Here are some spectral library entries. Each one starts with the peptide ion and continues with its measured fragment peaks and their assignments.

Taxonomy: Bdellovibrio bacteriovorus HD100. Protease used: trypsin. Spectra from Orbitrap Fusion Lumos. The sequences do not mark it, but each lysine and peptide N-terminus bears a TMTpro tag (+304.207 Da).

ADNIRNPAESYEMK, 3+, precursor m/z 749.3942
mz 226.822 relInt 94
mz 230.170 relInt 34
mz 305.214 relInt 32 ion whole tag
mz 320.090 relInt 23
mz 323.225 relInt 24
mz 376.252 relInt 16 ion b1
mz 437.756 relInt 18 ion b5++
mz 451.319 relInt 49 ion y1
mz 480.781 relInt 12
mz 490.156 relInt 12
mz 491.278 relInt 36 ion b2
mz 582.360 relInt 33 ion y2
mz 605.321 relInt 14 ion b3
mz 635.383 relInt 18
mz 643.342 relInt 16 ion b9++
mz 666.374 relInt 35
mz 692.396 relInt 17
mz 718.400 relInt 21 ion b4
mz 729.407 relInt 22
mz 743.727 relInt 22 ion p-NH3+++
mz 828.476 relInt 18
mz 832.912 relInt 24 ion b12++
mz 857.489 relInt 15 ion b5-NH3
mz 878.448 relInt 13 ion y12++
mz 878.956 relInt 37
mz 898.939 relInt 16
mz 907.443 relInt 15
mz 971.498 relInt 25
mz 971.985 relInt 18
mz 1037.521 relInt 24
mz 1043.030 relInt 45
mz 1043.522 relInt 100
mz 1258.622 relInt 13 ion y8
mz 1339.818 relInt 26
mz 1664.826 relInt 13 ion b12
mz 1924.892 relInt 30
mz 1928.880 relInt 22
mz 1929.916 relInt 20
mz 1934.932 relInt 13
mz 1936.935 relInt 19
Conf.: confident